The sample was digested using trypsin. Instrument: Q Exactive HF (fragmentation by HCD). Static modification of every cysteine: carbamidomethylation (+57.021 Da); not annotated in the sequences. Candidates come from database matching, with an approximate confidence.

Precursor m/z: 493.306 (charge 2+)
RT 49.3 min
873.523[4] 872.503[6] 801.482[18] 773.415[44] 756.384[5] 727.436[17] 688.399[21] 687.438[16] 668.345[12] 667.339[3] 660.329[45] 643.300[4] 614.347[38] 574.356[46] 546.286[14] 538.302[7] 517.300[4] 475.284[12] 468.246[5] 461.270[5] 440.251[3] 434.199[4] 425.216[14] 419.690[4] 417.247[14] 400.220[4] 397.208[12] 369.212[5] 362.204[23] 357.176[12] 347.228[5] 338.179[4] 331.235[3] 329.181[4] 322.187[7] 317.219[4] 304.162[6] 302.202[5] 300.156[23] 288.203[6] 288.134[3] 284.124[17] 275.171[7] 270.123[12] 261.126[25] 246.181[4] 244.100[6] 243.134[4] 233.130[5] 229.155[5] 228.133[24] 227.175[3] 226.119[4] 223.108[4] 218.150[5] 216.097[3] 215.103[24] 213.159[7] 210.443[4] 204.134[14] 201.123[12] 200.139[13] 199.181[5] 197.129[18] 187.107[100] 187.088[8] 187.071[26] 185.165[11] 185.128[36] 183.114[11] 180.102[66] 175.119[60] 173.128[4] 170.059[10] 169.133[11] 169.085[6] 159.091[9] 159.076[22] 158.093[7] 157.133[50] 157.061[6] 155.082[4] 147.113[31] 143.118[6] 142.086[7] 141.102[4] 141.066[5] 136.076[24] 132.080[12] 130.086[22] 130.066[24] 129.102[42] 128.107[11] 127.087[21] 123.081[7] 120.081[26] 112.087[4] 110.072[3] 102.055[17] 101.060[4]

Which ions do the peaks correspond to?
* 147.113 = y1 +K
* 246.181 = y2 +V
* 347.228 = y3 +T
* 461.270 = y4 +N
* 574.356 = y5 +L
* 688.399 = y6 +N
* 801.482 = y7 +L
* 185.128 = b2 +LA
* 129.102 = y1-H2O
* 130.086 = y1-NH3
* 229.155 = y2-NH3
* 157.133 = a2

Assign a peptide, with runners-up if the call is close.
LALNLNTVK
Reliability: 0.99
Other contenders: -
Probable co-eluting peptide: DVLNELER, 2+, precursor 494.26. Ions: y1 175.119, b2 215.103, y2 304.162, y3 417.247, y4 546.286, y5 660.329, y6 773.415